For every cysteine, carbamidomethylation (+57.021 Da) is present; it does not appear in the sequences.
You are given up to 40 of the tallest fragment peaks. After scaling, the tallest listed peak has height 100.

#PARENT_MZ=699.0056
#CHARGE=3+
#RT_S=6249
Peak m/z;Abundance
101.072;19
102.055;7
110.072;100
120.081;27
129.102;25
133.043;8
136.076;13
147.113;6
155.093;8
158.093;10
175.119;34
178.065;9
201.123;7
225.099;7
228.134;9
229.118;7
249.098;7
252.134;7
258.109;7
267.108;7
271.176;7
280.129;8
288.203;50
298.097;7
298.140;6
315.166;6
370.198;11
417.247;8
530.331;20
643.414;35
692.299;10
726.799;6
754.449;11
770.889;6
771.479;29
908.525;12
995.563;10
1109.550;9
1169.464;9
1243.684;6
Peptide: (-17.03)-QSVQEHCTFSHQLLELR (confidence 0.99)
PTMs: cyclisation to pyroglutamate on the N-terminus
Molecular formula: C90H139N27O29S
Monoisotopic mass: 2093.9953 Da
Precursor mass error: -0.1 ppm
Protein: Nesprin-3 (SYNE3, Q6ZMZ3)
Location: 645-661
Taxon: Homo sapiens
What each peak is: 101.072 Q immonium, 102.055 E immonium, 110.072 H immonium, 120.081 F immonium, 133.043 C(cam) immonium, 158.093 y1-NH3, 175.119 y1, 225.099 int. SH, 228.134 int. VQ, 249.098 int. EH-H2O, 258.109 int. QE, 267.108 int. EH, 271.176 y2-NH3, 280.129 b3-H2O, 288.203 y2, 298.097 int. HC, 298.140 b3, 315.166 int. SVQ, 417.247 y3, 530.331 y4, 643.414 y5, 692.299 b6, 726.799 b12^2, 754.449 y6-NH3, 770.889 y12^2, 771.479 y6, 908.525 y7, 995.563 y8, 1169.464 b10-H2O, 1243.684 y10

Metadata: Sample organism: Homo sapiens. Sample conditions: material: peripheral blood mononuclear cells; treatment: inflammatory stimulation; extract: nuclear proteins; method: Q Exactive LC-MS/MS. Proteolysis was carried out with trypsin. Fragment ions were generated by HCD.